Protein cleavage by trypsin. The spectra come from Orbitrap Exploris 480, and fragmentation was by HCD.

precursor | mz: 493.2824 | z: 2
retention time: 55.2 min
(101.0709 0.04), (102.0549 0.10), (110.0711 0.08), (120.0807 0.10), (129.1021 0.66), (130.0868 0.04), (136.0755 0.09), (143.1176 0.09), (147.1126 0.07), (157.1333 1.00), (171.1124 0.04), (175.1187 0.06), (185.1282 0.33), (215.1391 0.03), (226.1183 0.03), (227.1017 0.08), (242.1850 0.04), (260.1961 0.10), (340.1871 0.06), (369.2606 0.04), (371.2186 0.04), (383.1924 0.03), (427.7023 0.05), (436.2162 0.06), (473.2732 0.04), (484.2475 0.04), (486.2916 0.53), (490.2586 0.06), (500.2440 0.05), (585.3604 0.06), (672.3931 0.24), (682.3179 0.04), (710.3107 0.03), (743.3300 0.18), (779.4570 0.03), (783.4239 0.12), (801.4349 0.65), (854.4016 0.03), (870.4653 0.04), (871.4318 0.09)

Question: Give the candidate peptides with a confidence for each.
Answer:
1) AIESVPELK (confidence 99%)

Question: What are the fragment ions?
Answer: 102.05 = immonium E; 129.10 = y1-H2O; 130.09 = y1-NH3; 147.11 = y1; 157.13 = a2; 185.13 = b2; 227.10 = int(PE); 242.19 = y2-H2O; 260.20 = y2; 340.19 = int(PEL); 383.19 = b4-H2O; 486.29 = y4; 585.36 = y5; 672.39 = y6; 783.42 = y7-H2O; 801.43 = y7

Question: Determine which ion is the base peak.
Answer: m/z 157.1333 corresponds to a2, i.e. the first 2 residues (AI), charge 1+, minus CO.